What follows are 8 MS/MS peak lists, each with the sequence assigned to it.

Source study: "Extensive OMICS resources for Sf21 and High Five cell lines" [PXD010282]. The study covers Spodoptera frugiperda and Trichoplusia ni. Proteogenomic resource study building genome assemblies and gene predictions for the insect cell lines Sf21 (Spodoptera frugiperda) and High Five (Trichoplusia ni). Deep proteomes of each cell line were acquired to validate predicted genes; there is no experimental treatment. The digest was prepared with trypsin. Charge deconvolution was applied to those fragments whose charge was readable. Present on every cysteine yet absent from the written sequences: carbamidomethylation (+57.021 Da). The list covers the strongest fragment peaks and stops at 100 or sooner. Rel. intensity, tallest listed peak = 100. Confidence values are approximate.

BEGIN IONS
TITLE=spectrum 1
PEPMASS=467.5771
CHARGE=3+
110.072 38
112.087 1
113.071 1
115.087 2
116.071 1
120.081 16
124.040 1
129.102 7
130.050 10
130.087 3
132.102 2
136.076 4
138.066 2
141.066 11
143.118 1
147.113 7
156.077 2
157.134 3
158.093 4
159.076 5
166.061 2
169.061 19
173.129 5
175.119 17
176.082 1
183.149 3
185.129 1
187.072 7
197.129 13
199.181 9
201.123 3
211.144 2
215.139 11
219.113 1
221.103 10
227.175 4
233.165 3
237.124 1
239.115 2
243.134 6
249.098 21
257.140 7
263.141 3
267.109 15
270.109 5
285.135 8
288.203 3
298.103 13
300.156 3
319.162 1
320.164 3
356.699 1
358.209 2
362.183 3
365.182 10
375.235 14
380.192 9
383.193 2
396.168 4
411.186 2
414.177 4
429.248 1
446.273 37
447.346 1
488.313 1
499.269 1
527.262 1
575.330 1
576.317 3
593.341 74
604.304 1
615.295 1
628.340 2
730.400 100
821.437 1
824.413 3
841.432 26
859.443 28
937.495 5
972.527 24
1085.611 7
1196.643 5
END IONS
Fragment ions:
175.12  y(1) +R
288.20  y(2) +L
375.24  y(3) +S
446.27  y(4) +A
593.34  y(5) +F
730.40  y(6) +H
859.44  y(7) +E
972.53  y(8) +L
1085.61  y(9) +L
187.07  b(2) +EG
158.09  y(1)-NH3
358.21  y(3)-NH3
429.25  y(4)-NH3
575.33  y(5)-H2O
576.32  y(5)-NH3
356.70  y(6)-H2O(2+)
841.43  y(7)-H2O
1196.64  y(10)-H2O
169.06  b(2)-H2O
298.10  b(3)-H2O
411.19  b(4)-H2O
159.08  a(2)
173.13  int(SL-CO)
199.18  int(LL-CO)
201.12  int(SL)
215.14  int(EL-CO)
219.11  int(FA)
227.18  int(LL)
239.12  int(EH-CO)
243.13  int(EL)
249.10  int(EH-H2O)
257.14  int(HF-CO)
267.11  int(EH)
285.14  int(HF)
300.16  int(GEL)
362.18  int(LEH-H2O)
380.19  int(LEH)
396.17  int(EHF-H2O)
414.18  int(EHF)
527.26  int(LEHF)
110.07  immonium H
112.09  immonium R-NH3
120.08  immonium F
Top hit: EGELLEHFASLR (confidence 99%)

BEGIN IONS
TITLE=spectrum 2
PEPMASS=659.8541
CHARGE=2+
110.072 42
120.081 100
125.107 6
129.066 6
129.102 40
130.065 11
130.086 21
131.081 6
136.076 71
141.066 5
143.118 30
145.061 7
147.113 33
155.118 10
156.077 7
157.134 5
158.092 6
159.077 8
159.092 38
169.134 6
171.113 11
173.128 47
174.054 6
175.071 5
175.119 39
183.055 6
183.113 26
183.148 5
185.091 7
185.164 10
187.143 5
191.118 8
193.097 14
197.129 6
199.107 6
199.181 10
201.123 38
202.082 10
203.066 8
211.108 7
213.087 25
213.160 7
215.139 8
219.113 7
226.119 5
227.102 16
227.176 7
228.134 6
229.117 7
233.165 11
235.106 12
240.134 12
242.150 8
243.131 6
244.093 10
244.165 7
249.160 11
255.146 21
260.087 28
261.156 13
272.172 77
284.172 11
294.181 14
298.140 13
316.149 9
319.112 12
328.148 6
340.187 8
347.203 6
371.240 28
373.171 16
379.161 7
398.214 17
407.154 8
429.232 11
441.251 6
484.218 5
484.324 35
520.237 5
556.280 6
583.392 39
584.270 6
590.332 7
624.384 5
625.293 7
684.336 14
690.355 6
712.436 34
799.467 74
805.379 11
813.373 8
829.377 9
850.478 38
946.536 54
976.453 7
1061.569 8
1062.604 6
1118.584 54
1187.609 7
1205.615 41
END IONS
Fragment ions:
175.12  y(1) +R
272.17  y(2) +P
371.24  y(3) +V
484.32  y(4) +L
583.39  y(5) +V
712.44  y(6) +E
799.47  y(7) +S
946.54  y(8) +F
1061.57  y(9) +D
1118.58  y(10) +G
1205.62  y(11) +S
201.12  b(2) +LS
373.17  b(4) +GD
520.24  b(5) +F
158.09  y(1)-NH3
255.15  y(2)-NH3
1187.61  y(11)-H2O
183.11  b(2)-H2O
240.13  b(3)-H2O
173.13  a(2)
145.06  int(SG)
169.13  int(VP-CO)
185.16  int(VL-CO)
197.13  int(VP)
211.11  int(EV-H2O)
213.16  int(VL)
229.12  int(EV)
235.11  int(FS)
260.09  int(SGD)
298.14  int(SEV-H2O)
316.15  int(SEV)
407.15  int(SGDF)
429.23  int(SEVL)
120.08  immonium F
Top hit: LSGDFSEVLVPR (confidence 99%)

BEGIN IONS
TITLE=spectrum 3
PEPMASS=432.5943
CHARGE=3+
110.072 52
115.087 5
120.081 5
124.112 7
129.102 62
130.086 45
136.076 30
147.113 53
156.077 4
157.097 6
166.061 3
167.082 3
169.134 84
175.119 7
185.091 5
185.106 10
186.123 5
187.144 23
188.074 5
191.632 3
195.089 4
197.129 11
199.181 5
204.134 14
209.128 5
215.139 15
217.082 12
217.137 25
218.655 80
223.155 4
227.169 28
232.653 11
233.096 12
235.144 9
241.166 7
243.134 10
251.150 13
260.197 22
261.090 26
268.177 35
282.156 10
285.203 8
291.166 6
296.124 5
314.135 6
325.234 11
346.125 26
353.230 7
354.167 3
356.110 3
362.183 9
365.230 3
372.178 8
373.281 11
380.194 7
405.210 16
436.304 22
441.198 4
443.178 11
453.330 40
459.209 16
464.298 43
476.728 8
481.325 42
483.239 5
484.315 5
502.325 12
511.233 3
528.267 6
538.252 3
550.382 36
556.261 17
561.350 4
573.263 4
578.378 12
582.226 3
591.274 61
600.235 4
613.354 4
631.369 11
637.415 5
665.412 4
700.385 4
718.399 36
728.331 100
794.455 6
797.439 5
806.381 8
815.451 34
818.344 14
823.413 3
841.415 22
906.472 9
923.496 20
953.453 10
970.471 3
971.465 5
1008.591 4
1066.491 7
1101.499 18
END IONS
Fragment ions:
147.11  y(1) +K
260.20  y(2) +I
373.28  y(3) +L
187.14  y(3)(2+)
502.33  y(4) +E
631.37  y(5) +E
718.40  y(6) +S
815.45  y(7) +P
285.20  b(2) +KR
191.63  b(3)(2+) +P
481.33  b(4) +V
241.17  b(4)(2+)
578.38  b(5) +P
665.41  b(6) +S
794.46  b(7) +E
923.50  b(8) +E
129.10  y(1)-H2O
130.09  y(1)-NH3
484.32  y(4)-H2O
613.35  y(5)-H2O
700.39  y(6)-H2O
797.44  y(7)-H2O
268.18  b(2)-NH3
365.23  b(3)-NH3
464.30  b(4)-NH3
232.65  b(4)-NH3(2+)
561.35  b(5)-NH3
906.47  b(8)-NH3
453.33  a(4)
550.38  a(5)
637.42  a(6)
296.12  int(PSE-H2O)
314.14  int(PSE)
346.13  int(SEE)
353.23  int(RPV)
354.17  int(EEL-H2O)
372.18  int(EEL)
443.18  int(PSEE)
459.21  int(SEEL)
556.26  int(PSEEL)
Top hit: KRPVPSEELIK (confidence 99%)

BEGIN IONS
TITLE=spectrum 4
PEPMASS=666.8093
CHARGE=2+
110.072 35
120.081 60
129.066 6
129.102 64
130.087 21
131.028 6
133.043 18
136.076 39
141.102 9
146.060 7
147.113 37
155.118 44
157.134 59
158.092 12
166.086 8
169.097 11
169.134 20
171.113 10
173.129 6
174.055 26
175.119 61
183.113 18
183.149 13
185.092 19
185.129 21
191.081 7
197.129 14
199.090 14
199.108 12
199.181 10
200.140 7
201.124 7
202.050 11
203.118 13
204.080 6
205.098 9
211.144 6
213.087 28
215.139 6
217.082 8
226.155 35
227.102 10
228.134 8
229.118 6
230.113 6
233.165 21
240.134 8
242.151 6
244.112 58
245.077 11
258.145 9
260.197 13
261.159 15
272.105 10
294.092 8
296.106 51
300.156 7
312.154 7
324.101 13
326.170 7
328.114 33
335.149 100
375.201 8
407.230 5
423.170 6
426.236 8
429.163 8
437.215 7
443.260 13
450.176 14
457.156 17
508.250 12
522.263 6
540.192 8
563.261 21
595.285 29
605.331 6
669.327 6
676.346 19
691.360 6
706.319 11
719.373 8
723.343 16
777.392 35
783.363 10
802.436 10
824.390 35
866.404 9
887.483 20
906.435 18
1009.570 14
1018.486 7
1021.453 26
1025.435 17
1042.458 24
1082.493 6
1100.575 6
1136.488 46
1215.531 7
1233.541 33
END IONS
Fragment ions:
175.12  y(1) +R
335.15  y(2) +C
450.18  y(3) +D
563.26  y(4) +L
676.35  y(5) +L
777.39  y(6) +T
906.44  y(7) +E
1021.45  y(8) +D
1136.49  y(9) +D
1233.54  y(10) +P
197.13  b(2) +VP
312.15  b(3) +D
158.09  y(1)-NH3
1215.53  y(10)-H2O
169.13  a(2)
328.11  int(PDD)
457.16  int(PDDE)
133.04  immonium C(cam)
Top hit: VPDDETLLDCR (confidence 99%)

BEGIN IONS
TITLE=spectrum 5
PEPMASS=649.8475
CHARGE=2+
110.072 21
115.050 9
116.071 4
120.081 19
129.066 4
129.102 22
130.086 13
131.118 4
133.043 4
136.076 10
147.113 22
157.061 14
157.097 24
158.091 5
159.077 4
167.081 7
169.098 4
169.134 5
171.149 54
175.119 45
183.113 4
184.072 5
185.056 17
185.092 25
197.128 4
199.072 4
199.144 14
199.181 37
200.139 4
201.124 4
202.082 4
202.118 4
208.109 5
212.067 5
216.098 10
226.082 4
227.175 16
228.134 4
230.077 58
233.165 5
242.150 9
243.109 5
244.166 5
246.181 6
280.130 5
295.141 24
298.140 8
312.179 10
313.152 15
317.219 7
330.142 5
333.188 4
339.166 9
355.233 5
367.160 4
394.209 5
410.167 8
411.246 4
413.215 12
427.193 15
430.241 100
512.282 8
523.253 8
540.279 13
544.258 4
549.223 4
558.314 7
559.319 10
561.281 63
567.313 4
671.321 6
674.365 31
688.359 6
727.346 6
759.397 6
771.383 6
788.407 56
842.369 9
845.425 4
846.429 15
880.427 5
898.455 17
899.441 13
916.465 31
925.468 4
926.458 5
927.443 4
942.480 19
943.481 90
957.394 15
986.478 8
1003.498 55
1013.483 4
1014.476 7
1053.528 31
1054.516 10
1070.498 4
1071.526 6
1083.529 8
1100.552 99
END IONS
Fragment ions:
175.12  y(1) +R
333.19  y(3) +AS
430.24  y(4) +P
561.28  y(5) +M
674.37  y(6) +L
788.41  y(7) +N
916.47  y(8) +Q
1003.50  y(9) +S
1100.55  y(10) +P
199.14  b(2) +VV
158.09  y(1)-NH3
413.22  y(4)-NH3
544.26  y(5)-NH3
771.38  y(7)-NH3
898.46  y(8)-H2O
899.44  y(8)-NH3
986.48  y(9)-NH3
1083.53  y(10)-NH3
171.15  a(2)
157.10  int(PS-CO)
159.08  int(AS)
167.08  int(PS-H2O)
169.10  int(PA)
169.13  int(VP-CO)
185.09  int(PS)
197.13  int(VP)
200.14  int(NL-CO)
216.10  int(SQ)
228.13  int(NL)
243.11  int(QN)
295.14  int(PSQ-H2O)
313.15  int(PSQ)
330.14  int(SQN)
427.19  int(PSQN)
540.28  int(PSQNL)
671.32  int(PSQNLM)
Top hit: VVPSQNLMPASR (confidence 99%)

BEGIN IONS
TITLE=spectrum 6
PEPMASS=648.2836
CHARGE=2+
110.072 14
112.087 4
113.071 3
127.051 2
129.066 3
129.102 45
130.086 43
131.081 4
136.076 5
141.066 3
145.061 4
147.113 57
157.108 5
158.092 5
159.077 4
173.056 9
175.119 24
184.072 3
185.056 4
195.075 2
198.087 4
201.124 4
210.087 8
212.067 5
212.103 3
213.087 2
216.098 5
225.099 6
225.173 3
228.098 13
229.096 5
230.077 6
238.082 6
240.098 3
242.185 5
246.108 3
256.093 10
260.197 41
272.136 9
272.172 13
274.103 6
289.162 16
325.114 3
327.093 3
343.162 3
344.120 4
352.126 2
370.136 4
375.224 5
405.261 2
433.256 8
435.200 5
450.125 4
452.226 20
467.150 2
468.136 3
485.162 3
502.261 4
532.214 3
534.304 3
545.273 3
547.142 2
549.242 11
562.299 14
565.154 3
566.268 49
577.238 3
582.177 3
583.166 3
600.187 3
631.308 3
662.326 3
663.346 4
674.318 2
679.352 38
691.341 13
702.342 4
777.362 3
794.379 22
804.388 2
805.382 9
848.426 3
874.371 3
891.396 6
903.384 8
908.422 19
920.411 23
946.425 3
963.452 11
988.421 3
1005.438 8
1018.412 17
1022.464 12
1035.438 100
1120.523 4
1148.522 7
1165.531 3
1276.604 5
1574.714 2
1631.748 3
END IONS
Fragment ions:
175.12  y(1) +R
289.16  y(2) +N
452.23  y(3) +Y
566.27  y(4) +N
679.35  y(5) +I
794.38  y(6) +D
908.42  y(7) +N
1022.46  y(8) +N
173.06  b(2) +DG
274.10  b(3) +T
157.11  y(1)-H2O
158.09  y(1)-NH3
272.14  y(2)-NH3
435.20  y(3)-NH3
549.24  y(4)-NH3
662.33  y(5)-NH3
891.40  y(7)-NH3
1005.44  y(8)-NH3
256.09  b(3)-H2O
370.14  b(4)-H2O
485.16  b(5)-NH3
600.19  b(6)-NH3
145.06  a(2)
246.11  a(3)
343.16  int(NDI)
344.12  int(NND)
112.09  immonium R-NH3
136.08  immonium Y
Top hit: DGTNNDINYNR (confidence 99%)

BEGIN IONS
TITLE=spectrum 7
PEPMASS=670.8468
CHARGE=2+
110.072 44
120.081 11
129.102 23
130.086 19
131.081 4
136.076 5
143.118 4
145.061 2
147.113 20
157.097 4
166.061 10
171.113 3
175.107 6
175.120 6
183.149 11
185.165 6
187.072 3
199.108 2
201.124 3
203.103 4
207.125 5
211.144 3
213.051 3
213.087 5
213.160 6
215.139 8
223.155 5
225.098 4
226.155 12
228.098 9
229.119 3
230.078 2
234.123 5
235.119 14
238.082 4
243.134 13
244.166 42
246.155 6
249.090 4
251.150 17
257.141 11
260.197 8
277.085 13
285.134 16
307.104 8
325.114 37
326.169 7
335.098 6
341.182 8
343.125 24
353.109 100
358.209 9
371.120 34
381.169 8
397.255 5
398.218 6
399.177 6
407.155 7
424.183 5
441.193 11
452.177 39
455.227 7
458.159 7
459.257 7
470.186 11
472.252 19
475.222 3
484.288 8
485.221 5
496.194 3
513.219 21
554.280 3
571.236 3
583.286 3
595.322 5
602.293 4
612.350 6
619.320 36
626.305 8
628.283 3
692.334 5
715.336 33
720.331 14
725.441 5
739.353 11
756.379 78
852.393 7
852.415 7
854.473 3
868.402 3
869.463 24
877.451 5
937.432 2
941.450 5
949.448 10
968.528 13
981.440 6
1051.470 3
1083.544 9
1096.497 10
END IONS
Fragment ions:
147.11  y(1) +K
260.20  y(2) +I
397.26  y(3) +H
484.29  y(4) +S
612.35  y(5) +Q
854.47  y(7) +EL
1083.54  y(9) +DN
145.06  b(2) +SG
129.10  y(1)-H2O
130.09  y(1)-NH3
595.32  y(5)-NH3
470.19  b(5)-NH3
110.07  immonium H
Top hit: SGIDNELQSHIK (confidence 90%)
Source protein: Probable inactive tRNA-specific adenosine deaminase-like protein 3 (LOC118279654, A0A9R0DIM5)
Organism: Spodoptera frugiperda

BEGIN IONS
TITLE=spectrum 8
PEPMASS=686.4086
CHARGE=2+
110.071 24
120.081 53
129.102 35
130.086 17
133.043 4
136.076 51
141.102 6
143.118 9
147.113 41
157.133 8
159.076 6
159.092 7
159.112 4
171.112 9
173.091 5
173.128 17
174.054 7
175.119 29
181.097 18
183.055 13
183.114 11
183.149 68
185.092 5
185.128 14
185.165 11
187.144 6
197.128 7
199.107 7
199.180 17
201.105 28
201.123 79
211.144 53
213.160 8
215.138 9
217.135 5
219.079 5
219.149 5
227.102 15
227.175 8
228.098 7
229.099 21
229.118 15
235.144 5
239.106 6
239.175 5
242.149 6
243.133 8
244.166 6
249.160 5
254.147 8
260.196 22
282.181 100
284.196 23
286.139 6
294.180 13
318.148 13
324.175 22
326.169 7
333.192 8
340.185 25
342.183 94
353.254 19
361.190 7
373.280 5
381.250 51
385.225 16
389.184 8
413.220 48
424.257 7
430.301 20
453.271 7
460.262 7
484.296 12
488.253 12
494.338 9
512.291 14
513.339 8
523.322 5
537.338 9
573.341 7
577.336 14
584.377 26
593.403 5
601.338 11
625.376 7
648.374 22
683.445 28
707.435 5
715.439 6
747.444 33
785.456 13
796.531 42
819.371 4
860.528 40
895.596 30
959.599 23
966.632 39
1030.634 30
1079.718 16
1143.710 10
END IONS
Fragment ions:
147.11  y(1) +K
260.20  y(2) +L
373.28  y(3) +I
430.30  y(4) +G
577.34  y(5) +M(ox)
648.37  y(6) +A
747.44  y(7) +V
860.53  y(8) +I
959.60  y(9) +V
1030.63  y(10) +A
1143.71  y(11) +L
229.10  b(2) +MP
342.18  b(3) +L
413.22  b(4) +A
512.29  b(5) +V
625.38  b(6) +I
129.10  y(1)-H2O
130.09  y(1)-NH3
513.34  y(5)-CH4SO
584.38  y(6)-CH4SO
683.45  y(7)-CH4SO
796.53  y(8)-CH4SO
895.60  y(9)-CH4SO
966.63  y(10)-CH4SO
1079.72  y(11)-CH4SO
324.18  b(3)-H2O
201.11  a(2)
385.23  a(4)
484.30  a(5)
282.18  int(PLA)
284.20  int(LAV)
318.15  int(VAM(ox))
381.25  int(PLAV)
389.18  int(AM(ox)GI)
593.40  int(PLAVIV)
Top hit: MPLAVIVAM(ox)GILK (confidence 99%)